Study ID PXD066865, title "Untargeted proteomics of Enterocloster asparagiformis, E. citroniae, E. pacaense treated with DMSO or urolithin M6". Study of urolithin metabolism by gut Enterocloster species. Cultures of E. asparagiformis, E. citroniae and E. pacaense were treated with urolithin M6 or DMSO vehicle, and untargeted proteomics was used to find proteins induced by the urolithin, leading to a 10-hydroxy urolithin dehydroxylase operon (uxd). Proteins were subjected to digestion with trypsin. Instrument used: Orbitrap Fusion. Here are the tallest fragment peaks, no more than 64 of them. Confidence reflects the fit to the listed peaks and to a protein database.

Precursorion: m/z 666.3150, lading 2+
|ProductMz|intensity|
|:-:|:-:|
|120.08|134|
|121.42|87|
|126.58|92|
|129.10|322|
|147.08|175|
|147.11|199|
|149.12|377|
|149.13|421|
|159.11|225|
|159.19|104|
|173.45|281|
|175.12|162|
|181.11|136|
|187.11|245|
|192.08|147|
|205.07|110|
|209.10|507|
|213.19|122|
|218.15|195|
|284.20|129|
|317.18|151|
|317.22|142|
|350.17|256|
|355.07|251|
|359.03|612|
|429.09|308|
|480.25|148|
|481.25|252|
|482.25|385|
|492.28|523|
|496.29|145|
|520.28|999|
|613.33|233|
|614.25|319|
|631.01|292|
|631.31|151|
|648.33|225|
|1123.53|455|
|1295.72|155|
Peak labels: 147.11 = y1 +K, 218.15 = y2 +A, 317.22 = y3 +V, 1123.53 = y10, 209.10 = b2 +AH, 129.10 = y1-H2O, 181.11 = a2
Interpretation: AHADDINYDVAK
Match confidence: 90%
Mods: none | Molecular formula: C57H86N16O21 | Theoretical neutral mass: 1330.6153 Da | Intensity explained: 19% | Backbone bonds with an ion: 4 of 11 | Source protein: Adenylosuccinate lyase (purB, A0ABV1D9N6) | Residues: 61-72 | Taxon: Enterocloster hominis | Precursor neutral mass: 1330.615 Da | Stretches of unproven order: A1-H2, A3-D9